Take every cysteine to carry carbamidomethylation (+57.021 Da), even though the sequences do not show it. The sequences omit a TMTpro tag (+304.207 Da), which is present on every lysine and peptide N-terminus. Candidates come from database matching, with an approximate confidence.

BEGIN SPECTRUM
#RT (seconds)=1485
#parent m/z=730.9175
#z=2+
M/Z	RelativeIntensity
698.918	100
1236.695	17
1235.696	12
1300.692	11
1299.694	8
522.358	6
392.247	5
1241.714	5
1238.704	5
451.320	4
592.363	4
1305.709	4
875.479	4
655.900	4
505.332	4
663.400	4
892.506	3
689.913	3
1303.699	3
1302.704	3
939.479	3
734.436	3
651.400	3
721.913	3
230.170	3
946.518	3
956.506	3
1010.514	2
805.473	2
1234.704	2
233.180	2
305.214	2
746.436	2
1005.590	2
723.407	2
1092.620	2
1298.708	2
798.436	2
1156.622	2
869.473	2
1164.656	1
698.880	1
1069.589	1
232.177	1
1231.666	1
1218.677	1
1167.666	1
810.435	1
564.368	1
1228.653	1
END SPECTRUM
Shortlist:
1. SLSAM[+15.9949]EAK, probability 99%
Modified residues: oxidation on M5 | Elemental formula: C50[13C]14H111N11[15N]4O20S | Monoisotopic mass: 1459.8202 Da | Explained intensity: 63% | Backbone bonds with an ion: 7 of 7 | Source protein: Alanine--tRNA ligase, cytoplasmic (Aars1, Q8BGQ7) | Taxon: Mus musculus
Explained peaks: 698.918: prec-CH4SO^2, 522.358: y_2, 392.247: b_1, 451.320: y_1, 592.363: b_3, 875.479: b_6-CH4SO, 505.332: b_2, 663.400: b_4, 892.506: y_6-CH4SO, 939.479: b_6, 734.436: y_4-CH4SO, 651.400: y_3, 721.913: prec-H2O^2, 946.518: b_7-CH4SO, 956.506: y_6, 1010.514: b_7, 805.473: y_5-CH4SO, 305.214: intact tag, 746.436: b_5-CH4SO, 1005.590: y_7-CH4SO, 798.436: y_4, 869.473: y_5, 1069.589: y_7, 810.435: b_5, 564.368: a_3

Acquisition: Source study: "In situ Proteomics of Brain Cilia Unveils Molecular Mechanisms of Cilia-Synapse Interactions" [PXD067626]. Species of origin: Mus musculus. Streptavidin bead enrichment of biotinylated proteins, on-bead trypsin digestion, TMTpro labelling, pooling, high-pH reversed-phase fractionation (6 or 12 fractions); nanoLC on Accucore C18 with FAIMS on Orbitrap Exploris 480 or Ascend, HCD MS2. Recorded for this sample: extract: streptavidin-enriched biotinylated proteins; fraction: fraction 6. The peptides result from digestion with trypsin. Fragmentation mode: HCD.